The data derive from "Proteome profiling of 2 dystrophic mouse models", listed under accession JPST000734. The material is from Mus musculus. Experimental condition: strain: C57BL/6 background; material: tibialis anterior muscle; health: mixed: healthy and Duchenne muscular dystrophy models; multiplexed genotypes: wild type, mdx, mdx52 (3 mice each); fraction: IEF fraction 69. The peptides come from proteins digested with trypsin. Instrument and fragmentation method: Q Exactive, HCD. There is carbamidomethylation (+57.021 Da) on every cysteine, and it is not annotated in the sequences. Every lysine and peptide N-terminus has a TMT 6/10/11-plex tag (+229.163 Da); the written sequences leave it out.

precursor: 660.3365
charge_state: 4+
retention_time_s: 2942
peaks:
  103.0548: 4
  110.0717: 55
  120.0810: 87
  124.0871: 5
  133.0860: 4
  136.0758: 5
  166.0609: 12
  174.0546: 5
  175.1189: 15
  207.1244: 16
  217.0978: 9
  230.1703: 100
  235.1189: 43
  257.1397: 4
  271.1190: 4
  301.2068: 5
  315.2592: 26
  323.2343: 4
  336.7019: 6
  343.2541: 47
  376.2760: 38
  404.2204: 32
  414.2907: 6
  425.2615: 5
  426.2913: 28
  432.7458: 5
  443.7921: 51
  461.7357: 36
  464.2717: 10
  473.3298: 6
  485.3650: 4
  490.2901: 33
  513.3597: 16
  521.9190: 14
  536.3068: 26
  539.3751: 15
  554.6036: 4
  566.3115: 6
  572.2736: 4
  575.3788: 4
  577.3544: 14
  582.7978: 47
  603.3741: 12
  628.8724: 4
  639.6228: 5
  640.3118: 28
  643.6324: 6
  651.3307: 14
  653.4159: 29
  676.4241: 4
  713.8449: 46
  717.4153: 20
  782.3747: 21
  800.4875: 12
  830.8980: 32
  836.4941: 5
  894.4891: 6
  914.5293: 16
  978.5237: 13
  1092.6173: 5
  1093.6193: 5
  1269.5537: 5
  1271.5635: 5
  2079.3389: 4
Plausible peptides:
1. IM[+15.9949]INFNPHFDLEDRDCK 0.99
Formula: C110[13C]8H182N28[15N]2O34S2 | Calculated monoisotopic mass: 2637.3085 Da | Bonds covered: 14 of 16 | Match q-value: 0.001 | Source protein: Neuropilin-1 (Nrp1, P97333) | Position in protein: 67-83 | Organism: Mus musculus | Stretches of unproven order: F5-N6, L11-E12
Annotation: 230.1703 = cleaved tag | 120.0810 = imm. F | 110.0717 = imm. H | 582.7978 = y7++ | 343.2541 = b1 | 713.8449 = y9++ | 235.1189 = internal PH | 376.2760 = y1 | 461.7357 = y5++ | 490.2901 = b2 | 404.2204 = y4++ | 830.8980 = y11++ | 653.4159 = b4-CH4SO | 426.2913 = b2-CH4SO | 640.3118 = y8++ | 536.3068 = y2 | 315.2592 = a1 | 782.3747 = y10++ | 717.4153 = b4 | 914.5293 = b6-CH4SO | 207.1244 = internal PH-CO | 539.3751 = b3-CH4SO | 651.3307 = y3 | 521.9190 = y10+++ | 978.5237 = b6 | 800.4875 = b5-CH4SO | 603.3741 = b3 | 575.3788 = a3